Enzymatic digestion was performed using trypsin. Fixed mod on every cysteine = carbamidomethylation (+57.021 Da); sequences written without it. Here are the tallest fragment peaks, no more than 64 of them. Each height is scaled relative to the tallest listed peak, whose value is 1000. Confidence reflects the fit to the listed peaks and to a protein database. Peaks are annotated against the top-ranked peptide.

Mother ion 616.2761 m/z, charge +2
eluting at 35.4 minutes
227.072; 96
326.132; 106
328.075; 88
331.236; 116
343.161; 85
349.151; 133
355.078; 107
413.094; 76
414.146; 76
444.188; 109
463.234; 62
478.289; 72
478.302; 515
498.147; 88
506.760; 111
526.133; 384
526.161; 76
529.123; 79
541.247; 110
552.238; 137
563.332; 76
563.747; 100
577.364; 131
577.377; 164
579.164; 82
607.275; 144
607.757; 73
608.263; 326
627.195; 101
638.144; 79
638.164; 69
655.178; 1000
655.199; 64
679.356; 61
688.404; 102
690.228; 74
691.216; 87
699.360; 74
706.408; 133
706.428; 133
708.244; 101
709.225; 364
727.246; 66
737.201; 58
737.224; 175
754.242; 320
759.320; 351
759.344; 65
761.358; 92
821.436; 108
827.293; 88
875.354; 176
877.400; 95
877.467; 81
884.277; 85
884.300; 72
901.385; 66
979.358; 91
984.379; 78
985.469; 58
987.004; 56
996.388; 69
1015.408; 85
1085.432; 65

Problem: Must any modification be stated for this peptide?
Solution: Yes, the peptide bears cyclisation to pyroglutamate on the N-terminus and phosphorylation on Y2.

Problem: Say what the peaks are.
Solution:
m/z 331.24: y3
m/z 343.16: internal-NEV
m/z 478.30: y4
m/z 526.13: b4
m/z 552.24: y9-NH3²⁺
m/z 577.38: y5
m/z 607.28: precursor-H2O²⁺
m/z 607.76: precursor-NH3²⁺
m/z 638.14: b5-NH3
m/z 655.18: b5
m/z 688.40: y6-H2O
m/z 706.41: y6
m/z 737.22: b6-NH3
m/z 754.24: b6
m/z 877.47: y8
m/z 884.28: b7-NH3
m/z 996.39: b8-H2O
m/z 1085.43: b9

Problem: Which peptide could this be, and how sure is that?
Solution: [Gln->pyro-Glu]-QY[Phospho]GNEVFLAK
Estimated confidence: confident, 99%

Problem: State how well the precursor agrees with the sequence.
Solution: Using the theoretical m/z of 616.2734, one obtains an error of +4.4 ppm.

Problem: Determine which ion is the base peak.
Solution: You are looking at b5 at m/z 655.178, which corresponds to the first 5 residues (QYGNE), charge 1+.

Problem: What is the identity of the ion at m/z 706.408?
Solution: The peak at m/z 706.408 belongs to y6, i.e. the last 6 residues (EVFLAK), charge 1+.